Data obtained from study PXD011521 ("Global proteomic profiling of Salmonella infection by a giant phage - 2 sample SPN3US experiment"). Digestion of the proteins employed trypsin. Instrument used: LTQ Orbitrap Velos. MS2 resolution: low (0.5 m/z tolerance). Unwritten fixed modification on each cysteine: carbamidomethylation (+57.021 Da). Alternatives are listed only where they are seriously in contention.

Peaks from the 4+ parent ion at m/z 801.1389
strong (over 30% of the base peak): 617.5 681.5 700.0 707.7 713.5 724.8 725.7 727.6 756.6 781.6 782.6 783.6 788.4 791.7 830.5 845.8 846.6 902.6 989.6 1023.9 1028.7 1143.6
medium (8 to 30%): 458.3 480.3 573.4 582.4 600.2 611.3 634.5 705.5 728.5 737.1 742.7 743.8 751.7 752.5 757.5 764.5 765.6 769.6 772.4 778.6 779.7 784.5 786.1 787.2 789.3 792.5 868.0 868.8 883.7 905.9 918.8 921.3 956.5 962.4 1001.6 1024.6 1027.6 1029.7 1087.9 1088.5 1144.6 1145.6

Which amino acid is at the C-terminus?
Arginine, R.

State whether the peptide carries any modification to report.
Negative.

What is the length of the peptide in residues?
29 residues in total.

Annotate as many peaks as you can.
600.2 b6
617.5 y11++
681.5 y12++
713.5 b7
756.6 b14++
781.6 y14++
830.5 y22+++
845.8 y15++
902.6 y16++
956.5 b9
1023.9 y18++
1027.6 b10
1087.9 y19++

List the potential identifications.
1) SLSAQLINEAQNELELSQGSEDNEGIKER	0.99

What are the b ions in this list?
b6, b7, b9, b10 and b14.

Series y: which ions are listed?
y11, y12, y14, y15, y16, y18, y19 and y22.

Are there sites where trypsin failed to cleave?
It contains 1, located after K27.